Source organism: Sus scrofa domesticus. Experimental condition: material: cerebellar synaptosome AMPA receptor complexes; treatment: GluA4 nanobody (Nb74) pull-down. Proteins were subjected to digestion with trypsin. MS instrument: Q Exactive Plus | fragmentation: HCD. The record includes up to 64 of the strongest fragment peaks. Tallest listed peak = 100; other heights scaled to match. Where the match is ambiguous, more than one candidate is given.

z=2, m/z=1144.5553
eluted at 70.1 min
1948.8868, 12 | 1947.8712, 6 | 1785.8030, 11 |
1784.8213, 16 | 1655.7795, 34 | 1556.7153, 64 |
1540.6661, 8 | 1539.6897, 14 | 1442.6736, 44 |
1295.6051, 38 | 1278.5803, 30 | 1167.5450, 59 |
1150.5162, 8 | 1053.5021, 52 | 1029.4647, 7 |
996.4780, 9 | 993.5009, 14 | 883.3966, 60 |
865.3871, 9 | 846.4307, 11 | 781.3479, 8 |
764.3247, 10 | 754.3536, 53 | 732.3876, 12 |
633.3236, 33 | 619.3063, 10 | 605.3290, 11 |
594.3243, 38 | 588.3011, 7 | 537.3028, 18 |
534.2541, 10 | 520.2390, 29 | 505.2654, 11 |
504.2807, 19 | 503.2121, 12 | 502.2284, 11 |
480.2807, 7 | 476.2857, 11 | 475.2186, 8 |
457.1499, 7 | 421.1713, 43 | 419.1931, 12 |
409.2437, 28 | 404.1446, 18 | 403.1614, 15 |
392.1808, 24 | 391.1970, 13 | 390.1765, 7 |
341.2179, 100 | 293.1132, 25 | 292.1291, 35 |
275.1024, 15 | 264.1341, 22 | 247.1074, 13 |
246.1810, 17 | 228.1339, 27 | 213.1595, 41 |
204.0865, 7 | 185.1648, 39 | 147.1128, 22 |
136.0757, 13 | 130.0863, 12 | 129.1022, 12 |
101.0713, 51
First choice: IVQYEVNFQNGIEC(cam)GGAYVK (0.99)
Modifications: carbamidomethylation on C14
Calculated monoisotopic mass: 2287.0943 Da
Mass error: +0.8 ppm
Explained intensity: 89%
Bonds covered: 18 of 19
Precursor neutral mass: 2287.096 Da
Peptide ends: one end was not made by the enzyme
Matched peaks:
341.2179 → b3
1556.7153 → y14
883.3966 → y8
1167.5450 → y11
754.3536 → y7
1053.5021 → y10
101.0713 → imm. Q
1442.6736 → y13
421.1713 → internal QYE
213.1595 → b2
185.1648 → a2
594.3243 → y6
1295.6051 → y12
292.1291 → internal QY
1655.7795 → y15
633.3236 → b5
1278.5803 → y12-NH3
520.2390 → internal VQYE
409.2437 → y3
228.1339 → internal VQ
293.1132 → internal YE
392.1808 → internal YEV
264.1341 → internal QY-CO
147.1128 → y1
504.2807 → b4
537.3028 → y5
246.1810 → y2
1784.8213 → y16
403.1614 → internal IEC(cam)
275.1024 → internal YE-H2O
993.5009 → b8
1539.6897 → y14-NH3
391.1970 → internal VQY
136.0757 → imm. Y
732.3876 → b6
129.1022 → y1-H2O
1948.8868 → y17 iso1
130.0863 → y1-NH3
605.3290 → a5
846.4307 → b7
476.2857 → a4
996.4780 → y9
865.3871 → y8-H2O
1150.5162 → y11-NH3
390.1765 → internal NFQ
1029.4647 → y18-H2O(2+)
480.2807 → y4
1947.8712 → y17